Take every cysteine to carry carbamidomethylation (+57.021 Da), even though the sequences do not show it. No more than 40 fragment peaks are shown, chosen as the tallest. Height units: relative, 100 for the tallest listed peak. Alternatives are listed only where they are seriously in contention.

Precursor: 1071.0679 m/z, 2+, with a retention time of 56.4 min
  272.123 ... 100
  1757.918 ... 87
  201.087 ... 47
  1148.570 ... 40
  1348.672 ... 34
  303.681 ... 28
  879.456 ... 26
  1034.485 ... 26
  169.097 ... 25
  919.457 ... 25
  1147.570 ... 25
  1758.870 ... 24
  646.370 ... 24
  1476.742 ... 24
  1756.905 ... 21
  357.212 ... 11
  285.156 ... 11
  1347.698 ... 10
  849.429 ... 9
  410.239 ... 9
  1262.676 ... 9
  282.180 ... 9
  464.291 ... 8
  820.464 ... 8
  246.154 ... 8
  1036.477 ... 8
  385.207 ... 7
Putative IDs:
  AEAIPALQSILDASDGIMVAR	0.90
Modifications: none
Error: +0.7 ppm
Intensity explained: 52%
Cleavages seen: 9 of 20
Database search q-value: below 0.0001
Observed mass: 2140.121 Da
Order not fixed by the main ion series: A1-E2, P5-Q8, S9-I10, A13-D15, G16-V19, A20-R21
Fragment annotation: internal PA at 169.097 | b2 at 201.087 | y2 at 246.154 | b3 at 272.123 | internal AIP at 282.180 | a4 at 357.212 | b4 at 385.207 | internal PALQ at 410.239 | y6 at 646.370 | y9 at 919.457 | y10 at 1034.485 | y11 at 1147.570 | y13 at 1347.698 | y17 at 1756.905

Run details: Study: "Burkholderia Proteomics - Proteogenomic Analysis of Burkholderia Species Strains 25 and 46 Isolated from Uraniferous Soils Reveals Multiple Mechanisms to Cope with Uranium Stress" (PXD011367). The sample is from Burkholderia sp. H5.7(2011). Conditions of this sample: strain: SRS-46; genome: SAMN08567954; material: cells; treatment: uranyl nitrate; dose: 1000 µM uranium; time: 1 day; medium: 4 M medium with 0.04% yeast extract. The peptides come from proteins digested with trypsin. Tandem mass spectra were obtained on Q Exactive.